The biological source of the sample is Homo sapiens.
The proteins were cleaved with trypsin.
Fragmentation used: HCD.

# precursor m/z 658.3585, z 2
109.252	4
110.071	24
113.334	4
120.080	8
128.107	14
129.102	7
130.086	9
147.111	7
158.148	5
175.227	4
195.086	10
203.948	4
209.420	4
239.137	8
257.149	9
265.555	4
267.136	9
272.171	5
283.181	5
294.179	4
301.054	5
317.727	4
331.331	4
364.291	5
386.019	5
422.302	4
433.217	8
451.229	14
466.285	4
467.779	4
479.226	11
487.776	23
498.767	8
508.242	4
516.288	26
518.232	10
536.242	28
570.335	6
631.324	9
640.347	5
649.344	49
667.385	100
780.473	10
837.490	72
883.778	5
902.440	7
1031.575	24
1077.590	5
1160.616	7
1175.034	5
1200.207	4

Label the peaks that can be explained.
immonium H: 110.071
a1: 128.107
GH internal: 195.086
a2: 257.149
b2-H2O: 267.136
y2: 272.171
a4: 451.229
b4: 479.226
y9 2+: 487.776
y10 2+: 516.288
b5-H2O: 518.232
b5: 536.242
y5: 570.335
b6-H2O: 631.324
precursor-H2O 2+: 649.344
y6: 667.385
y7: 780.473
y8: 837.490
y10: 1031.575
y11: 1160.616

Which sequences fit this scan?
* (ac)-LEGHGLPANLPR, very strong, 99%

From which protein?
EH domain-containing protein 2 (EHD2, Q9NZN4), residues 517 to 528.

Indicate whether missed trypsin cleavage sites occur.
No site was missed.

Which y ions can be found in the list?
y2, y5, y6, y7, y8, y9, y10 and y11.